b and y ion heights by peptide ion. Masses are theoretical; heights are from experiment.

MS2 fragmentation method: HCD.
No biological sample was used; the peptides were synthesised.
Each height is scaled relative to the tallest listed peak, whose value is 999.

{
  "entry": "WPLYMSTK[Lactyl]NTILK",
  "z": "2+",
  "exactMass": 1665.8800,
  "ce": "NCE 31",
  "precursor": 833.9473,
  "mz_values": [147.113, 260.197, 284.139, 397.223, 474.329, 560.287, 597.287, 635.839, 647.810, 691.327, 976.567, 1079.523, 1107.608, 1270.671, 1294.614, 1383.755, 1480.808],
  "intensity_values": [999, 632, 261, 363, 228, 221, 274, 321, 138, 259, 340, 328, 243, 434, 127, 424, 341],
  "ion": ["y1", "y2", "b2", "b3", "y4", "b4", "b9^2", "y10^2", "b10^2", "b5", "y8", "b8", "y9", "y10", "b10", "y11", "y12"]
}

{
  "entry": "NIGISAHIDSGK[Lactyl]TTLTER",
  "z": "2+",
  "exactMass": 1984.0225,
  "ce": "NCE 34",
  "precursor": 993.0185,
  "mz_values": [175.119, 228.134, 285.156, 398.240, 405.209, 518.293, 693.368, 715.368, 720.389, 794.402, 806.452, 879.455, 921.479, 977.526, 1064.558, 1179.585, 1292.669, 1429.728, 1500.765, 1587.797, 1757.903],
  "intensity_values": [403, 537, 415, 61, 108, 115, 210, 393, 124, 134, 96, 196, 86, 154, 638, 999, 732, 570, 196, 347, 159],
  "ion": ["y1", "b2", "b3", "b4", "y3", "y4", "b7", "y12^2", "y6", "y14^2", "b8", "y16^2", "b9", "y8", "y9", "y10", "y11", "y12", "y13", "y14", "y16"]
}

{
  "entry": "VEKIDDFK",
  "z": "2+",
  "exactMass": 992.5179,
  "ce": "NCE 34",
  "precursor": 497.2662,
  "mz_values": [147.113, 229.118, 294.181, 409.208, 524.235, 637.319],
  "intensity_values": [304, 224, 999, 381, 464, 500],
  "ion": ["y1", "b2", "y2", "y3", "y4", "y5"]
}

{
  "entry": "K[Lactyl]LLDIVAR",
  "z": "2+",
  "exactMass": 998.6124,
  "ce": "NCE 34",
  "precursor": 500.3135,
  "mz_values": [175.119, 246.156, 314.207, 345.224, 427.292, 458.309, 542.318, 573.336, 686.420, 799.504],
  "intensity_values": [152, 39, 137, 76, 73, 331, 28, 347, 999, 337],
  "ion": ["y1", "y2", "b2", "y3", "b3", "y4", "b4", "y5", "y6", "y7"]
}

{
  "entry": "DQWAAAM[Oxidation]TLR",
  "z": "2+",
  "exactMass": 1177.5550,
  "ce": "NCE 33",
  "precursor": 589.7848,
  "mz_values": [175.119, 244.093, 288.203, 304.165, 375.202, 389.251, 430.172, 468.242, 501.209, 532.271, 536.286, 572.246, 607.323, 678.360, 749.397, 935.477, 1063.535],
  "intensity_values": [423, 999, 83, 14, 16, 74, 178, 37, 85, 21, 88, 14, 291, 675, 750, 642, 42],
  "ion": ["y1", "b2", "y2", "y5^2", "y7^2", "y3", "b3", "y8^2", "b4", "y9^2", "y4", "b5", "y5", "y6", "y7", "y8", "y9"]
}

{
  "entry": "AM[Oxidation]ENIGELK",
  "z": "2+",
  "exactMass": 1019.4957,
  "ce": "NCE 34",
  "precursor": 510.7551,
  "mz_values": [147.113, 219.080, 260.197, 348.122, 389.239, 446.261, 462.165, 475.237, 559.345, 575.249, 632.271, 673.388, 761.313, 802.430, 949.466],
  "intensity_values": [345, 281, 518, 57, 60, 540, 55, 78, 246, 31, 7, 355, 9, 999, 42],
  "ion": ["y1", "b2", "y2", "b3", "y3", "y4", "b4", "y8^2", "y5", "b5", "b6", "y6", "b7", "y7", "y8"]
}

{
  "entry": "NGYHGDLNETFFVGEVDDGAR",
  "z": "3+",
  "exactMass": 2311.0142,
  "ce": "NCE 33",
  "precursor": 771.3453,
  "mz_values": [175.119, 303.178, 418.204, 533.231, 632.300, 698.302, 761.342, 818.364, 917.432, 1064.501, 1211.569],
  "intensity_values": [211, 342, 164, 90, 221, 64, 138, 999, 298, 204, 93],
  "ion": ["y1", "y3", "y4", "y5", "y6", "b12^2", "y7", "y8", "y9", "y10", "y11"]
}

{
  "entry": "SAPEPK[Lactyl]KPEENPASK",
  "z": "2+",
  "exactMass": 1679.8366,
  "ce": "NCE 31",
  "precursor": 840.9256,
  "mz_values": [147.113, 159.076, 234.145, 256.129, 305.182, 385.172, 402.235, 436.211, 482.225, 500.259, 516.278, 518.769, 583.290, 645.320, 648.843, 682.341, 688.838, 713.365, 724.357, 761.891, 774.363, 797.410, 810.436, 871.416, 907.488, 999.511, 1036.531, 1165.573, 1199.627, 1279.616, 1296.679, 1376.669, 1425.722, 1447.706, 1522.775],
  "intensity_values": [74, 76, 228, 153, 40, 101, 241, 11, 8, 3, 114, 5, 8, 103, 999, 36, 30, 39, 18, 647, 13, 161, 15, 547, 13, 122, 9, 48, 21, 90, 286, 7, 19, 18, 24],
  "ion": ["y1", "b2", "y2", "b3", "y3", "b4", "y4", "y8^2", "b5", "y9^2", "y5", "b9^2", "b10^2", "y6", "y11^2", "b6", "b12^2", "y12^2", "b13^2", "y13^2", "y7", "y14^2", "b7", "y8", "b8", "y9", "b9", "b10", "y10", "b11", "y11", "b12", "y12", "b13", "y13"]
}

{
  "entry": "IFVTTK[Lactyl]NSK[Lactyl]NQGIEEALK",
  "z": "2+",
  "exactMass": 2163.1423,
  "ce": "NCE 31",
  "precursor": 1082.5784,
  "mz_values": [147.113, 260.197, 261.160, 331.234, 360.228, 460.277, 461.276, 562.324, 589.319, 601.325, 639.340, 701.862, 702.403, 703.370, 759.425, 762.440, 788.422, 801.920, 852.444, 876.483, 887.483, 902.968, 917.465, 952.502, 952.984, 963.515, 1001.526, 1026.036, 1201.642, 1277.674, 1288.674, 1402.717, 1405.732, 1575.838, 1602.833, 1704.880, 1804.929, 1903.997],
  "intensity_values": [389, 124, 999, 236, 199, 245, 204, 65, 165, 5, 10, 63, 81, 73, 431, 137, 67, 132, 233, 67, 265, 43, 71, 35, 9, 37, 440, 14, 130, 274, 403, 486, 19, 9, 234, 26, 38, 21],
  "ion": ["y1", "y2", "b2", "y3", "b3", "y4", "b4", "b5", "y5", "y10^2", "b10^2", "y12^2", "y6", "b11^2", "y7", "b6", "b13^2", "y13^2", "y14^2", "b7", "y8", "y15^2", "b15^2", "y16^2", "b16^2", "b8", "y9", "y17^2", "y10", "b10", "y11", "y12", "b11", "b13", "y13", "b14", "y15", "y16"]
}

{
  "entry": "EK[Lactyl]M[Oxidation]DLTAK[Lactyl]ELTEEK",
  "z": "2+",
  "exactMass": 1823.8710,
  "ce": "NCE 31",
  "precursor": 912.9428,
  "mz_values": [147.113, 276.155, 330.166, 405.198, 477.201, 506.246, 592.228, 619.330, 674.846, 705.312, 748.363, 748.372, 877.397, 948.488, 1019.526, 1077.513, 1120.573, 1233.657, 1348.684, 1495.720],
  "intensity_values": [504, 407, 925, 435, 287, 660, 124, 466, 52, 224, 410, 410, 303, 390, 438, 157, 999, 121, 437, 73],
  "ion": ["y1", "y2", "b2", "y3", "b3", "y4", "b4", "y5", "y11^2", "b5", "y12^2", "y6", "b7", "y7", "y8", "b8", "y9", "y10", "y11", "y12"]
}

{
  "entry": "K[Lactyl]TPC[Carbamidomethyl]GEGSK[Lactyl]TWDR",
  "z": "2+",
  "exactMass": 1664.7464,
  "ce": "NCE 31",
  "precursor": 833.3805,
  "mz_values": [175.119, 290.146, 302.171, 399.224, 476.225, 525.746, 577.273, 616.276, 777.389, 802.340, 864.421, 889.372, 921.442, 1050.485, 1089.488, 1107.506],
  "intensity_values": [518, 164, 999, 16, 220, 5, 248, 49, 151, 15, 130, 1, 699, 157, 23, 951],
  "ion": ["y1", "y2", "b2", "b3", "y3", "y8^2", "y4", "b5", "y5", "b7", "y6", "b8", "y7", "y8", "b9", "y9"]
}

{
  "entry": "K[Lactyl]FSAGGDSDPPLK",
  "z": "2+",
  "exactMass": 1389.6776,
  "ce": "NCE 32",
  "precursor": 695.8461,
  "mz_values": [147.113, 260.197, 348.192, 357.250, 435.224, 443.219, 454.302, 469.199, 478.738, 506.261, 522.254, 563.282, 569.329, 656.361, 735.331, 771.388, 828.410, 885.431, 937.390, 956.468, 1043.500, 1190.569],
  "intensity_values": [78, 23, 194, 72, 178, 38, 999, 2, 12, 18, 2, 3, 2, 24, 18, 22, 36, 125, 31, 80, 230, 41],
  "ion": ["y1", "y2", "b2", "y3", "b3", "y9^2", "y4", "b9^2", "y10^2", "b4", "y11^2", "b5", "y5", "y6", "b7", "y7", "y8", "y9", "b9", "y10", "y11", "y12"]
}

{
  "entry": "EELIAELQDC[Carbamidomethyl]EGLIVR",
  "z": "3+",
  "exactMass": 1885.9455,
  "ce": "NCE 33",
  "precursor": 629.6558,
  "mz_values": [175.119, 259.092, 274.187, 372.177, 387.271, 485.261, 500.355, 545.271, 556.298, 557.377, 685.340, 686.420, 798.424, 846.450, 961.477, 1089.536, 1202.620],
  "intensity_values": [499, 310, 250, 349, 391, 95, 108, 56, 157, 834, 215, 523, 54, 502, 999, 219, 74],
  "ion": ["y1", "b2", "y2", "b3", "y3", "b4", "y4", "y9^2", "b5", "y5", "b6", "y6", "b7", "y7", "y8", "y9", "y10"]
}